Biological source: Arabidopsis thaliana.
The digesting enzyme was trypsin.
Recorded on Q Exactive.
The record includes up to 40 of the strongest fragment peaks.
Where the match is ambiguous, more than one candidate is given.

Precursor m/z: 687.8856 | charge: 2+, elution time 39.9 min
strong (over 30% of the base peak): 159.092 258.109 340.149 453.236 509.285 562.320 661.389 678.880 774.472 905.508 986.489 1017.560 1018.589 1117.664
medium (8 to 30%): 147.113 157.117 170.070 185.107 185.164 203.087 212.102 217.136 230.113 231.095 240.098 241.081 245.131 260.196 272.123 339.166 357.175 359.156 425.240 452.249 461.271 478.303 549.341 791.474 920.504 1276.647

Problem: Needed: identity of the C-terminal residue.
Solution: That is lysine (K).

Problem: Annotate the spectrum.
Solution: y8 (905.51) | y9 (1018.59) | precursor-H2O^2 (678.88) | y7 (774.47) | y6 (661.39) | y5 (562.32) | y10 (1117.66) | b4-NH3 (453.24) | b2 (258.11) | b3-NH3 (340.15) | b2-H2O (240.10) | b3 (357.18) | a2 (230.11) | y1 (147.11) | b3-H2O (339.17) | y2 (260.20) | y4 (461.27) | int LM (245.13) | b4-H2O (452.25) | int LM-CO (217.14) | b2-NH3 (241.08)

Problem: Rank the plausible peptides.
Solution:
  QEVLMLVTNSLK (0.99)

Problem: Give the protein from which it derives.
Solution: AP-1 complex subunit gamma-1 (GAMMA-ADR, Q84K16), residues 100 to 111 (shared; other genes: 10).